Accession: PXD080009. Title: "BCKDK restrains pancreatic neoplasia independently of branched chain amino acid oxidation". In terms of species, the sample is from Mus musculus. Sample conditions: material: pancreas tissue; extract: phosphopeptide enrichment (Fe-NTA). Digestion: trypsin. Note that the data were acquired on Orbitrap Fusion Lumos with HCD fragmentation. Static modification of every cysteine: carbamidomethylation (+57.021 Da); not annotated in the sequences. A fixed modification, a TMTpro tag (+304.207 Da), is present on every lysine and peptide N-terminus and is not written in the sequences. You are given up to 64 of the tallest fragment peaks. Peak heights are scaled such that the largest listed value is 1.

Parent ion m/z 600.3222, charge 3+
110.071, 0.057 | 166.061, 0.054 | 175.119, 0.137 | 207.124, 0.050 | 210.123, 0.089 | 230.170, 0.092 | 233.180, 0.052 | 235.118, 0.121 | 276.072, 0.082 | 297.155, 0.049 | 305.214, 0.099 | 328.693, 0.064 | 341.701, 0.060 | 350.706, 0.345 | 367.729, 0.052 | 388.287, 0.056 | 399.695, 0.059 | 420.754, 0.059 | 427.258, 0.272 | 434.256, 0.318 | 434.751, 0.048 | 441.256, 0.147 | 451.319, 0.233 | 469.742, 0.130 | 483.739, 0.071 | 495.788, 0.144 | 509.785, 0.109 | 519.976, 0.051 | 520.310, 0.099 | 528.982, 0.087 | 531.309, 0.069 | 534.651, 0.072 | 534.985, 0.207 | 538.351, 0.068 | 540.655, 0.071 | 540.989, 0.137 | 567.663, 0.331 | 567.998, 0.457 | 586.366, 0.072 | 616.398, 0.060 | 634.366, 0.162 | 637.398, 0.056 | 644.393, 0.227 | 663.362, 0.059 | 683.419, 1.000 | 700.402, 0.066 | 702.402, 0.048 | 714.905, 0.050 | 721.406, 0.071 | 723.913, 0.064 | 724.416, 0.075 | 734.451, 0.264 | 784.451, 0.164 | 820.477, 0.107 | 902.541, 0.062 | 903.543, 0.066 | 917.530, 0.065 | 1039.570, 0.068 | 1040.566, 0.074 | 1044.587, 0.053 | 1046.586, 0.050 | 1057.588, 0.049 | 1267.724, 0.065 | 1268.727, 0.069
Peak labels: 175.119 [y1 +R], 586.366 [y5], 683.419 [y6 +P], 820.477 [y7 +H], 917.530 [y8 +P], 434.256 [b1 +E], 531.309 [b2 +P], 644.393 [b3 +L], 1057.588 [y10-H3PO4], 1267.724 [y12-H3PO4], 634.366 [y12-H3PO4++], 784.451 [b5-H3PO4], 509.785 [b7-H3PO4++], 616.398 [a3], 567.663 [parent-H3PO4+++], 297.155 [internal PAQ], 110.071 [imm(H)], 305.214 [cleaved tag], 567.998 [parent-H3PO4+++ isotope], 1268.727 [y12-H3PO4 isotope]
Hits:
* EPLAS(ph)PHPAQLVR | 99%
Modifications: phosphorylation on S5
Elemental formula: C71[13C]7H129N20[15N]2O24P
Mass error: -0.9 ppm
Intensity explained: 47%
Bond coverage: 8 of 12
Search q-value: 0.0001
Source protein: MKIAA0670 protein (Acin1, Q80TU6)
Position in protein: 404-416
Taxon: Mus musculus
Neutral mass: 1797.945 Da
Residues the ladder does not order: A4-S5, A9-V12